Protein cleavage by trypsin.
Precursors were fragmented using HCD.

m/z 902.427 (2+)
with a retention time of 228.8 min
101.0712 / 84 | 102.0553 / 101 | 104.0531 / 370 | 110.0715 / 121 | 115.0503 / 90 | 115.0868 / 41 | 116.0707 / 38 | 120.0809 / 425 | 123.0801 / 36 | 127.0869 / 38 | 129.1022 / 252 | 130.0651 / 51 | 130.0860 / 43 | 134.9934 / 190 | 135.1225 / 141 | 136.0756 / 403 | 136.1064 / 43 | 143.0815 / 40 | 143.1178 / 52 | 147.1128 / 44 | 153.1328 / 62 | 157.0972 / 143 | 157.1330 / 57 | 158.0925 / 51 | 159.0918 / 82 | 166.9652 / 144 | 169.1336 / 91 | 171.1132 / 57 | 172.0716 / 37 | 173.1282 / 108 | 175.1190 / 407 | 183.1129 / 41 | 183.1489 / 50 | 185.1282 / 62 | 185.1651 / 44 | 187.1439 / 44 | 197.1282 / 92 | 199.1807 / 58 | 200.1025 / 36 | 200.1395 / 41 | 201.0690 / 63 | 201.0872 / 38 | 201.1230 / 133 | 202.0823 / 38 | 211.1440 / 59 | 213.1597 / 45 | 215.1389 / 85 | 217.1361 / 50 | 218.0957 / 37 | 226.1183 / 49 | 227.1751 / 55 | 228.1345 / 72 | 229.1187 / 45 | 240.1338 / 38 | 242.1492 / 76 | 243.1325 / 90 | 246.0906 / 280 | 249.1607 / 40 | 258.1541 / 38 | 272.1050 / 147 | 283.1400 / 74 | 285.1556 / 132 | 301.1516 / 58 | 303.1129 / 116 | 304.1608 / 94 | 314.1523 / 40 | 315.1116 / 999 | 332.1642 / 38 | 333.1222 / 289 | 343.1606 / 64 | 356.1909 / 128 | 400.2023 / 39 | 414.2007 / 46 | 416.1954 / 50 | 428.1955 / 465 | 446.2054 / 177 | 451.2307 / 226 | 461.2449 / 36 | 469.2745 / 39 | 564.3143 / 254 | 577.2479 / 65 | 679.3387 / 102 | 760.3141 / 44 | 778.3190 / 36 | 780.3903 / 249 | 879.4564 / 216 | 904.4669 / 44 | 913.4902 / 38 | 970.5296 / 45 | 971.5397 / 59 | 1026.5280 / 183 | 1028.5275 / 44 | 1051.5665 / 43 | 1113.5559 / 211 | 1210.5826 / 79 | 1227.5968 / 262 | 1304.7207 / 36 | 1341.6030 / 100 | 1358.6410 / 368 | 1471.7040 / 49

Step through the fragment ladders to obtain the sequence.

The precursor at m/z 902.427, charge 2+, has a neutral mass of 1802.839 Da.

y series, read from the C-terminus, starting from water plus a proton (19.018):
y1 175.1190: +156.1012 = R
y2 304.1608: +129.0418 = E
y3 451.2307: +147.0699 = F
y4 564.3143: +113.0836 = L/I
y5 679.3387: +115.0244 = D
y6 780.3903: +101.0516 = T
y7 879.4564: +99.0661 = V
y8 1026.5280: +147.0716 = F
y9 1113.5559: +87.0279 = S
y10 1227.5968: +114.0409 = N
y11 1358.6410: +131.0442 = M
MH+ - last y ion: 445.21 = a gap that this step does not resolve

In the b series, reading runs from the N-terminus and begins at a proton (1.007):
b? 115.0503: +114.0430 = a gap consistent with N, or G + G
b? 246.0906: +131.0403 = M
b? 333.1222: +87.0316 = S
b? 446.2054: +113.0832 = L/I
b? 577.2479: +131.0425 = M
b? 778.3190: +201.0711 = a gap that could be N + S

Reading, N- to C-terminus: <gap 114.0430>MSLMNSFVTDLFER (unresolved stretches are given as masses). I and L are not distinguished.

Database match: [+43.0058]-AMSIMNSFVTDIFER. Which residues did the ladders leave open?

The gap of 114.0430 is [+43.0058]-A, calculated 114.043.
The peptide's calculated mass is 1802.833 Da.

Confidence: 0.99
Ions assigned: 102.0553: imm E, 104.0531: imm M, 115.0503: b1, 120.0809: imm F, 158.0925: y1-17, 173.1282: internal SI-28, 175.1190: y1, 183.1129: internal SI-18, 201.1230: internal SI, 202.0823: internal NS, 218.0957: a2, 229.1187: internal DI, 246.0906: b2, 304.1608: y2, 314.1523: internal MSI-18, 315.1116: b3-18, 332.1642: internal MSI, 333.1222: b3, 428.1955: b4-18, 446.2054: b4, 451.2307: y3, 564.3143: y4, 577.2479: b5, 679.3387: y5, 760.3141: b7-18, 778.3190: b7, 780.3903: y6, 879.4564: y7, 1026.5280: y8, 1113.5559: y9, 1210.5826: y10-17, 1227.5968: y10, 1341.6030: y11-17, 1358.6410: y11